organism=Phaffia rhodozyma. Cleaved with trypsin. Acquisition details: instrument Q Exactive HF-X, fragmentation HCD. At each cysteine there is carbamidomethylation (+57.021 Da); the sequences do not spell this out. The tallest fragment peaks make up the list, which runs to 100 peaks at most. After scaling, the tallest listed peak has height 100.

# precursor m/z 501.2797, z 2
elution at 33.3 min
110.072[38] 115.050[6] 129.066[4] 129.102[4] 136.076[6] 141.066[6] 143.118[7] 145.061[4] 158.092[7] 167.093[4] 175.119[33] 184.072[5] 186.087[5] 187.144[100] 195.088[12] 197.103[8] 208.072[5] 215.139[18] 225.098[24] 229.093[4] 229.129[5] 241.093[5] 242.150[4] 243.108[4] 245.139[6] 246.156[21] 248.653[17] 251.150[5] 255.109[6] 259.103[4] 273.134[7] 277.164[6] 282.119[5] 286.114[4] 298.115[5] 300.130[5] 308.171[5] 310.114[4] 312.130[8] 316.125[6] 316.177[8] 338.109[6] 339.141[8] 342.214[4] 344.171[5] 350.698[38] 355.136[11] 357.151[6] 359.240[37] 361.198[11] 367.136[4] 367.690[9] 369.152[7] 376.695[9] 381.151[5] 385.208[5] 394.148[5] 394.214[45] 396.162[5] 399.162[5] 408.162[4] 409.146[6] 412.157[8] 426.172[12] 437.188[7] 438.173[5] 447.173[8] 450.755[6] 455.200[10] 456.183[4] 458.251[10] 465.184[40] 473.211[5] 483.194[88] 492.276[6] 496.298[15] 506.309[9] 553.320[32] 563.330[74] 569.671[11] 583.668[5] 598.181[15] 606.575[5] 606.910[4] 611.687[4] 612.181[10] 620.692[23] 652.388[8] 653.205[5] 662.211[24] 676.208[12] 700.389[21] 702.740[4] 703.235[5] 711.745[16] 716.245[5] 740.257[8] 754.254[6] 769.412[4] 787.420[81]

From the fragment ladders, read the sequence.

Precursor record: m/z 501.2797 | charge 2+ | neutral mass 1000.545 Da.

The y-ion series, read from the C-terminus, with a start of 19.018 (water plus a proton):
y1 175.119: +156.101 = R
y2 246.156: +71.037 = A
y3 359.240: +113.084 = L/I
y4 506.309: +147.069 = F
y5 563.330: +57.021 = G
y6 700.389: +137.059 = H
y7 787.420: +87.031 = S
Taking the last y ion from MH+ leaves 214.13 = a gap that fits L/I + T (order open)

That gives {214.13}SHGFLAR; these steps do not settle the rest. L is written for L/I.

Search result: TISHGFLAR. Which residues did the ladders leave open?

The gap of 214.13 is TI, calculated 214.132.
Whole peptide: calculated 1000.545 Da, measured 1000.545.

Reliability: 99%
Identified fragments:
175.119 y(1)
246.156 y(2)
359.240 y(3)
506.309 y(4)
563.330 y(5)
700.389 y(6)
350.698 y(6)^2+
787.420 y(7)
394.214 y(7)^2+
450.755 y(8)^2+
215.139 b(2)
158.092 y(1)-NH3
229.129 y(2)-NH3
342.214 y(3)-NH3
769.412 y(7)-H2O
385.208 y(7)-H2O^2+
187.144 a(2)
492.276 parent-H2O^2+
167.093 HG-CO internal
195.088 HG internal
197.103 SH-CO internal
225.098 SH internal
282.119 SHG internal
110.072 imm H